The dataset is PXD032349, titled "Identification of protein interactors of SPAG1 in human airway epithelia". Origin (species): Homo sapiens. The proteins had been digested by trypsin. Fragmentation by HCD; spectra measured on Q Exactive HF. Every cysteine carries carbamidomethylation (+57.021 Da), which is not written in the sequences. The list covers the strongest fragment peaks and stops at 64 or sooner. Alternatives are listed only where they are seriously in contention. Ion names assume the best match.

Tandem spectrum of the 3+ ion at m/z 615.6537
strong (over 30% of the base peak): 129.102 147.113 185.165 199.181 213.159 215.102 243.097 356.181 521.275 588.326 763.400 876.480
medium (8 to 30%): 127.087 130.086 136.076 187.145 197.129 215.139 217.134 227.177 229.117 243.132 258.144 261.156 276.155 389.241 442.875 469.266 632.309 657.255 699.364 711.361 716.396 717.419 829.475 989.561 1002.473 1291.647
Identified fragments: y1-H2O at 129.102, y1-NH3 at 130.086, y1 at 147.113, a2 at 185.165, b2 at 213.159, y2-H2O at 258.144, y2 at 276.155, y3 at 389.241, y5 at 588.326, int(PPGM(ox)EE) at 657.255, y6-NH3 at 699.364, y6 at 716.396, y7 at 829.475
Plausible peptides:
#1 LVFPPGM(ox)EELQAQLEK (prob. 0.90)
Modified residues: oxidation on M7 | Precursor mass error: +0.2 ppm | Explained intensity: 38% | Backbone bonds with an ion: 7 of 15 | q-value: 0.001 | Taxon: Homo sapiens | Stretches of unproven order: L1-V2, F3-E9, A12-Q13